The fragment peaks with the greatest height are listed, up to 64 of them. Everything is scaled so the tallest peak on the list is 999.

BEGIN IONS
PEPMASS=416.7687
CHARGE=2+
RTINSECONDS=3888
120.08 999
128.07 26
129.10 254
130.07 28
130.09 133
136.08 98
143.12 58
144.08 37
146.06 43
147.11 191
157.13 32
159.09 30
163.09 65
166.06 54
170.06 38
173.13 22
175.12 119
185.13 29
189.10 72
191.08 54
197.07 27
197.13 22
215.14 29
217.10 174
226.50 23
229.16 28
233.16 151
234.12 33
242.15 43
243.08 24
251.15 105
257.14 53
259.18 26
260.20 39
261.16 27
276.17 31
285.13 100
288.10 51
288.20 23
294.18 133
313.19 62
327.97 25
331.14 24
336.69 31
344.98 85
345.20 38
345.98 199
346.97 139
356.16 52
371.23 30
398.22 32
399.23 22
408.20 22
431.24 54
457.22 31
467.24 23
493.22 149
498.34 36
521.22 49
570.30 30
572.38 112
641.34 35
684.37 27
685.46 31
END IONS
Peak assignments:
147.11	y1 +K
260.20	y2 +I
572.38	y5 +ALQ
685.46	y6 +L
261.16	b2 +FL
129.10	y1-H2O
130.09	y1-NH3
371.23	y3-NH3
233.16	a2
313.19	internal-ALQ
120.08	F immonium
Best hit: FLALQIK
How sure: 80%
Other contenders: nothing close
Neutral mass: 831.523 Da

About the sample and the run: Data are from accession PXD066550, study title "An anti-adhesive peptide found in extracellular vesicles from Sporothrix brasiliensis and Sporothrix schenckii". The sample under study is from Sporothrix sp. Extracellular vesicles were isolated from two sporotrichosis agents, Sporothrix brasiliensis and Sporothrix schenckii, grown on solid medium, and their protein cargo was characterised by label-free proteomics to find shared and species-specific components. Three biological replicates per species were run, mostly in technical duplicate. Protease used: trypsin. Mass spectrometer: Orbitrap Exploris 480. Fragmentation method: HCD.